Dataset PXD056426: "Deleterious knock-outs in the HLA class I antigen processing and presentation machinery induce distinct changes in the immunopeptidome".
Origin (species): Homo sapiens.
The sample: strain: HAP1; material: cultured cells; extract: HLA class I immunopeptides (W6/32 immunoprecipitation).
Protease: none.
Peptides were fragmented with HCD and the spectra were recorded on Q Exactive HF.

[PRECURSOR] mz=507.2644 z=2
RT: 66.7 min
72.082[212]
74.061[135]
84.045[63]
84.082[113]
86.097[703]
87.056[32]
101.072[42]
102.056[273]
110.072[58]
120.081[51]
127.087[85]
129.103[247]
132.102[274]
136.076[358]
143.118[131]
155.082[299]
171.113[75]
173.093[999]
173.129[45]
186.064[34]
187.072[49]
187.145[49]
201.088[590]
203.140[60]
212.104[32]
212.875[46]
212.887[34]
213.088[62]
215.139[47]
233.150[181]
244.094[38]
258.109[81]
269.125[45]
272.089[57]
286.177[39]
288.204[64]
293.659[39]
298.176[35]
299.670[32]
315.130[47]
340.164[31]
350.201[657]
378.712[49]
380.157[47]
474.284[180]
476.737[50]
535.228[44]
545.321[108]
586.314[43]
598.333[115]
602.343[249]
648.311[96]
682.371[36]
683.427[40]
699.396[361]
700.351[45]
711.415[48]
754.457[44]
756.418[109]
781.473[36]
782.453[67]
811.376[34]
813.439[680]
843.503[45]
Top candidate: AEGGPGAWRL (99%)
Molecular formula: C45H68N14O13
Calculated monoisotopic mass: 1012.5090 Da
Bonds covered: 8 of 9
Species: Homo sapiens
Observed mass: 1012.514 Da
Stretches of unproven order: A1-E2
Fragment assignments:
y1: 132.102
y2: 288.204
y3: 474.284
y4: 545.321
y5: 602.343
y6: 699.396
y6^2: 350.201
y7: 756.418
y7^2: 378.712
y8: 813.439
b2: 201.088
b3: 258.109
b4: 315.130
y6-NH3: 682.371
a2: 173.093
internal GP-CO: 127.087
internal GP: 155.082
internal EG: 187.072
internal GGP: 212.104
internal EGG: 244.094
internal GGPG: 269.125
imm. E-H2O: 84.045
imm. L/I: 86.097
imm. E: 102.056